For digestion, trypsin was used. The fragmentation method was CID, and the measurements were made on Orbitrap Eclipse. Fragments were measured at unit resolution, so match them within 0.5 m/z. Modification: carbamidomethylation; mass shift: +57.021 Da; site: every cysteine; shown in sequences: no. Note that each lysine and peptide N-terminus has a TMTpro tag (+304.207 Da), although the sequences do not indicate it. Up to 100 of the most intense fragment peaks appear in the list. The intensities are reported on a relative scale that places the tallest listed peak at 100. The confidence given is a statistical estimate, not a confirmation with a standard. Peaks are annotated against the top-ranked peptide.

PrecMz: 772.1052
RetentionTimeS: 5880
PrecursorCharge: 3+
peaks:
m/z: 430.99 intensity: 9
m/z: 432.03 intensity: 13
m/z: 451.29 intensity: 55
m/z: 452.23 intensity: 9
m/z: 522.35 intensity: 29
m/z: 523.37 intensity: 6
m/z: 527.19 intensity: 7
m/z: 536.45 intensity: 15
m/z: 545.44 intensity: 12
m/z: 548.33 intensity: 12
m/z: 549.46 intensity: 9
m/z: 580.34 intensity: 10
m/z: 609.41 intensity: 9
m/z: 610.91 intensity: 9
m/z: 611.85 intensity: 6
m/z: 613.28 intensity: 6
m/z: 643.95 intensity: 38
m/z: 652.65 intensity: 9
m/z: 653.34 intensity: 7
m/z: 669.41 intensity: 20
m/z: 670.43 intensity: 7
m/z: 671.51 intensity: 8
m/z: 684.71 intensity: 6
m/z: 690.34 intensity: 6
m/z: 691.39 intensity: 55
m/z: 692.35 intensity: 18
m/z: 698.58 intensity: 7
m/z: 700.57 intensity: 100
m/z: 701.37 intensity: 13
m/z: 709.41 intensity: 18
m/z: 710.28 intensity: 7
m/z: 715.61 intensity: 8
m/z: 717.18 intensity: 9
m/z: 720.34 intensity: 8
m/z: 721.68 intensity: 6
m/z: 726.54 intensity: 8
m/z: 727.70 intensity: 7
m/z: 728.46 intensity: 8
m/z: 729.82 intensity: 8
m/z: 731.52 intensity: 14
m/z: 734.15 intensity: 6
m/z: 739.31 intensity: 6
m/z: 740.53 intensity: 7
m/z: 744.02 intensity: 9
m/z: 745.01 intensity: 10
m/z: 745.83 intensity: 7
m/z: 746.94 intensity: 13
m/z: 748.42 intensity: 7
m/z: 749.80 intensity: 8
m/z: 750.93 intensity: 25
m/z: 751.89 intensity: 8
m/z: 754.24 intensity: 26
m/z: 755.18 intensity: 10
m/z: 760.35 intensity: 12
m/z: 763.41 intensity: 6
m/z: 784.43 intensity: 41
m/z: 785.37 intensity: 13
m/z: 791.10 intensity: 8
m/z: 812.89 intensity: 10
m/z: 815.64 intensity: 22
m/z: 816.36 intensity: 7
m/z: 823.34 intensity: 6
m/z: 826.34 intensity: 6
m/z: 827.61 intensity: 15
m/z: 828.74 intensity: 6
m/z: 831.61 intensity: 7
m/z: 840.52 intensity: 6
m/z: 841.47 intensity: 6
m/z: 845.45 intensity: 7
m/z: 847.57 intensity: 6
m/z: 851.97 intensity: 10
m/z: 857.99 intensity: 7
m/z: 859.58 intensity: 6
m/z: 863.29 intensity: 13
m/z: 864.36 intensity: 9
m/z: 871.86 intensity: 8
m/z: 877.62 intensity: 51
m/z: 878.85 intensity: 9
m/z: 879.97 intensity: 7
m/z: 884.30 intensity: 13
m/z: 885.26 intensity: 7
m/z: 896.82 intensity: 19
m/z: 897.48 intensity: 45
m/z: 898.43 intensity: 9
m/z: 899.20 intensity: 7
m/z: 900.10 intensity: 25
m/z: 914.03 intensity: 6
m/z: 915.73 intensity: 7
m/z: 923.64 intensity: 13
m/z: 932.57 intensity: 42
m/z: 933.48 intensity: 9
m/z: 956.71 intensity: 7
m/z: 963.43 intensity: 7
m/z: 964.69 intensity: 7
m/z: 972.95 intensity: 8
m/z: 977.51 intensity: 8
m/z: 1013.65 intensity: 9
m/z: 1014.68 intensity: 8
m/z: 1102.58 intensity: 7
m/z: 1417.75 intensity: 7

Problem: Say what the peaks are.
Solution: 451.29 is y1+; 452.23 is y1+ M+1; 522.35 is y2+; 523.37 is y2+ M+1; 536.45 is b7-H2O++; 545.44 is b7++; 609.41 is b8++; 613.28 is y8++; 643.95 is b9-H2O++; 669.41 is y3+; 670.43 is y3+ M+1; 691.39 is b3+; 692.35 is b3+ M+1; 700.57 is b10-H2O++; 709.41 is b10++; 784.43 is y4+; 785.37 is y4+ M+1; 812.89 is y12++; 896.82 is b13++; 897.48 is y5+; 898.43 is y5+ M+1; 923.64 is b14-H2O++; 932.57 is b14++; 1417.75 is b10+

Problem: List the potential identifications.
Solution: TWVPTSLQSLIDM[Oxidation]AK - firm, 99%

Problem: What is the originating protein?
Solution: Tuftelin-interacting protein 11 (TFIP11, Q9UBB9), residues 823 to 837.